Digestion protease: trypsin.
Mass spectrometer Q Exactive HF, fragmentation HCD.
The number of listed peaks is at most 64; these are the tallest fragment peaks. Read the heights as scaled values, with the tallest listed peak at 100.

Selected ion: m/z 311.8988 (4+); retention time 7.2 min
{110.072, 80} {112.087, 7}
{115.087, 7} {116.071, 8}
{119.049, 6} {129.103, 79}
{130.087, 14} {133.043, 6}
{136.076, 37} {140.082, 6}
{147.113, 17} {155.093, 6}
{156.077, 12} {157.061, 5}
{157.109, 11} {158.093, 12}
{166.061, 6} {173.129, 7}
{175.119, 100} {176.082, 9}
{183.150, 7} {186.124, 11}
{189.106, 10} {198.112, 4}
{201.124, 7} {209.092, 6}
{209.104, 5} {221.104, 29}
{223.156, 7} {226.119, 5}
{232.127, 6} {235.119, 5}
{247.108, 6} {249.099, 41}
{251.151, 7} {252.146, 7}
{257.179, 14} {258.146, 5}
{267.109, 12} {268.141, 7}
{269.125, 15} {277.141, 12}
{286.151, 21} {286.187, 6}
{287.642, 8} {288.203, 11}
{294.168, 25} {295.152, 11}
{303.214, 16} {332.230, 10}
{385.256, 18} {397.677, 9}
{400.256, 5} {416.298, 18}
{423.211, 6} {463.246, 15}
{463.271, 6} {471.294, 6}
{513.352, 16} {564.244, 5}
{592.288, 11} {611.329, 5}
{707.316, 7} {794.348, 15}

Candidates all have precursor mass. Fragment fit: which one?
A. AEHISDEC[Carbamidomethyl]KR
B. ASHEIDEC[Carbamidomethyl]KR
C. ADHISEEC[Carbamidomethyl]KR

Best fit: A
Count of matched b and y ions: 9 for A, 6 for B and 5 for C.

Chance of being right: 0.99
What each peak is:
110.07 → immonium H
112.09 → immonium R-NH3
133.04 → immonium C(cam)
157.11 → y1-H2O+
158.09 → y1-NH3+
175.12 → y1+
226.12 → b4++
232.13 → y3++
286.19 → y2-NH3+
287.64 → y4-H2O++
303.21 → y2+
397.68 → y6++
463.25 → y3+
592.29 → y4+
707.32 → y5+
794.35 → y6+